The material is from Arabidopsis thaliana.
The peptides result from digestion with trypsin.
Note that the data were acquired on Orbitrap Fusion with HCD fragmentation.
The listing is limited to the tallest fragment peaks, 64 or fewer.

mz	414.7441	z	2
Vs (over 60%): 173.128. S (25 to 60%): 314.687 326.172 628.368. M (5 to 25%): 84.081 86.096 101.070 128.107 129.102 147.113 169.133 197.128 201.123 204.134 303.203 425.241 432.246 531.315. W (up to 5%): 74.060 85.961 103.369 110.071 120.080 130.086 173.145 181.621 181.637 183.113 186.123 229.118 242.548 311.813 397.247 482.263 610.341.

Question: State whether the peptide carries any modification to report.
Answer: No, there is none to report.

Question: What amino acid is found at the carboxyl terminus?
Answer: K (lysine).

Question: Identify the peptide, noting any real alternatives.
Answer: TVPVEVGK (firm)

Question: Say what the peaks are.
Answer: 74.060 a1 | 84.081 imm(K-17) | 129.102 y1-18 | 130.086 y1-17 | 147.113 y1 | 169.133 int VP-28 | 173.128 a2 | 183.113 b2-18 | 186.123 y2-18 | 197.128 int VP | 201.123 b2 | 204.134 y2 | 229.118 int VE | 303.203 y3 | 314.687 y6(2+) | 326.172 int PVE | 397.247 b4 | 425.241 int VPVE | 432.246 y4 | 482.263 int PVEVG | 531.315 y5 | 628.368 y6

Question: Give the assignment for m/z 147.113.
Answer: You are looking at y1 at m/z 147.113, which corresponds to the last residue (K), charge 1+.